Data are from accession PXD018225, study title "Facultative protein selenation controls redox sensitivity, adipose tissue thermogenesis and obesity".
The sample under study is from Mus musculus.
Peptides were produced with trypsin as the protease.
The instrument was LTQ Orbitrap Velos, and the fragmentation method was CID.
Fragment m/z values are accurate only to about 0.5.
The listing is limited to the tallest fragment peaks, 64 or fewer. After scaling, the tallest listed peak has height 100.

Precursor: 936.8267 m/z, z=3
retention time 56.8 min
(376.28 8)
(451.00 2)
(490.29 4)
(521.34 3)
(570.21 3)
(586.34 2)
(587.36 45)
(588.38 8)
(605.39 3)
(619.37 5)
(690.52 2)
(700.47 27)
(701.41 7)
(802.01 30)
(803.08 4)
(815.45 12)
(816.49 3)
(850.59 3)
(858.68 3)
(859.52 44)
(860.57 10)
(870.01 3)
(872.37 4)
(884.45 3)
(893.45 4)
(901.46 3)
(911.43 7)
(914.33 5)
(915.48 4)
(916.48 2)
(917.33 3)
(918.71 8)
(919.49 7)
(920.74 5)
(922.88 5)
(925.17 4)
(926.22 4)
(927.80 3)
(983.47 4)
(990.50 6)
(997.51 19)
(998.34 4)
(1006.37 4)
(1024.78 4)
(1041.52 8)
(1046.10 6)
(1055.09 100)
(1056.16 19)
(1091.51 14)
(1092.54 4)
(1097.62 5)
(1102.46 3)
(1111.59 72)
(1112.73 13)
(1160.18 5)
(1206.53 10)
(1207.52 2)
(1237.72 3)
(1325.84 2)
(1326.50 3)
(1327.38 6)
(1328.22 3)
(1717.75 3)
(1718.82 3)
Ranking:
1. (tmt)-TSRPQELPVYSDDFEDLPNK(tmt)	very strong
Mods: a TMT 6/10/11-plex tag on the N-terminus and a TMT 6/10/11-plex tag on K20; Elemental formula: C119[13C]8H196N28[15N]2O41; Backbone bonds with an ion: 9 of 19; Order taken from the database: T1-L7, P8-V9, Y10-D12, F14-E15
Assigned peaks:
(376.28 8) "y(1)"
(451.00 2) "?"
(490.29 4) "y(2)"
(521.34 3) "b(7)++"
(570.21 3) "?"
(586.34 2) "?"
(587.36 45) "y(3)"
(588.38 8) "y(3) iso1"
(605.39 3) "?"
(619.37 5) "b(9)++"
(690.52 2) "?"
(700.47 27) "y(4)"
(701.41 7) "y(4) iso1"
(802.01 30) "b(12)++"
(803.08 4) "?"
(815.45 12) "y(5)"
(816.49 3) "y(5) iso1"
(850.59 3) "?"
(858.68 3) "?"
(859.52 44) "b(13)++"
(860.57 10) "?"
(870.01 3) "?"
(872.37 4) "?"
(884.45 3) "y(13)++"
(893.45 4) "?"
(901.46 3) "?"
(911.43 7) "b(6)-NH3"
(914.33 5) "?"
(915.48 4) "?"
(916.48 2) "?"
(917.33 3) "?"
(918.71 8) "?"
(919.49 7) "?"
(920.74 5) "?"
(922.88 5) "?"
(925.17 4) "?"
(926.22 4) "?"
(927.80 3) "?"
(983.47 4) "?"
(990.50 6) "?"
(997.51 19) "b(15)++"
(998.34 4) "?"
(1006.37 4) "?"
(1024.78 4) "?"
(1041.52 8) "b(7)"
(1046.10 6) "b(16)-H2O++"
(1055.09 100) "b(16)++"
(1056.16 19) "?"
(1091.51 14) "y(7)"
(1092.54 4) "y(7) iso1"
(1097.62 5) "?"
(1102.46 3) "?"
(1111.59 72) "b(17)++"
(1112.73 13) "?"
(1160.18 5) "b(18)++"
(1206.53 10) "y(8)"
(1207.52 2) "y(8) iso1"
(1237.72 3) "b(9)"
(1325.84 2) "?"
(1326.50 3) "?"
(1327.38 6) "?"
(1328.22 3) "?"
(1717.75 3) "b(13)"
(1718.82 3) "b(13) iso1"